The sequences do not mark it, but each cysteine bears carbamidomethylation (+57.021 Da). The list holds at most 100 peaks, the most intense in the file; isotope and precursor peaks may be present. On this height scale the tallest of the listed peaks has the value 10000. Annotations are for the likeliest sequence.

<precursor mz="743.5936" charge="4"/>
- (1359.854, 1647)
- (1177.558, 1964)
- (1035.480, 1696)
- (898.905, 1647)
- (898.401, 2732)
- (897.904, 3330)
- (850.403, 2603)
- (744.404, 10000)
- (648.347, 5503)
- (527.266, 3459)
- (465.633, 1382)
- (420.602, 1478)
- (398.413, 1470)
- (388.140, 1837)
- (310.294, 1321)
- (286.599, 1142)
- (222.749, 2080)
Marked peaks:
ion	m/z
b(6)	648.347
y(4)	527.266
y(16)++	897.904
y(16)++ 13C	898.401
b(8)	850.403
b(12)	1177.558
b(10)	1035.480
y(16)++ 13C2	898.905
Sequence: GRYTAVSDGQAAPQGNSPKEEEGDSHQR (0.60)
Precursor neutral mass: 2970.345 Da

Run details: Organisms in this study: Leishmania tarentolae and Trypanosoma cruzi cruzi. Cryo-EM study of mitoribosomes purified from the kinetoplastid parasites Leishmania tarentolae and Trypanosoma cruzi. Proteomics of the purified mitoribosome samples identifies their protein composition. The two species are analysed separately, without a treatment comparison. Proteins were proteolysed with trypsin. These spectra were measured on Q Exactive.